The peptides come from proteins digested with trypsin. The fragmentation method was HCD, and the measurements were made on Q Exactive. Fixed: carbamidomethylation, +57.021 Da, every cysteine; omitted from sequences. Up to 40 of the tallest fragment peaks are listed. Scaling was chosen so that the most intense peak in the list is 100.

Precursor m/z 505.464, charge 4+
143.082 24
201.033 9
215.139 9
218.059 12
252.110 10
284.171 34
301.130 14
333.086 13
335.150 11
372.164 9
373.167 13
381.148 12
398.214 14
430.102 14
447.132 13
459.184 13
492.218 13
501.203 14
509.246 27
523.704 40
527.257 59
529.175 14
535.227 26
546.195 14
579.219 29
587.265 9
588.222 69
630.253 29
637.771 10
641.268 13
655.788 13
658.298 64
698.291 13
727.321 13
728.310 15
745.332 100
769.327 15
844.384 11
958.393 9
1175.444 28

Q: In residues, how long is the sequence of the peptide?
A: Its length is 17 residues.

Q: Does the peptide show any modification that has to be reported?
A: Modifications to report: none.

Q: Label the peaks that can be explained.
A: b2 218.059, internal-NH 252.110, y2 284.171, internal-YH 301.130, b3 333.086, internal-YHA 372.164, y6++ 373.167, y3 398.214, b4-NH3 430.102, b4 447.132, b8++ 459.184, p-NH3++++ 501.203, y4-H2O 509.246, b9++ 523.704, y4 527.257, b5-NH3 529.175, b5 546.195, b10-H2O++ 579.219, y10++ 587.265, b10++ 588.222, b11++ 637.771, y5-NH3 641.268, y11++ 655.788, y5 658.298, y6-H2O 727.321, y6-NH3 728.310, y6 745.332, y7 844.384, b10 1175.444

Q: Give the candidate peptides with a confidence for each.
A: CGDNVYHAEEVSMENHK
Probability: 0.99

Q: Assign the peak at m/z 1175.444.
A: The peak at m/z 1175.444 is the ion b10, which here means the first 10 residues (CGDNVYHAEE), charge 1+.

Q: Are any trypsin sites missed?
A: Zero missed sites.

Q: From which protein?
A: LIM zinc-binding domain-containing protein (NEMVEDRAFT_v1g214299, A7SLW0), residues 7 to 23; it is shared, with other genes numbering 2.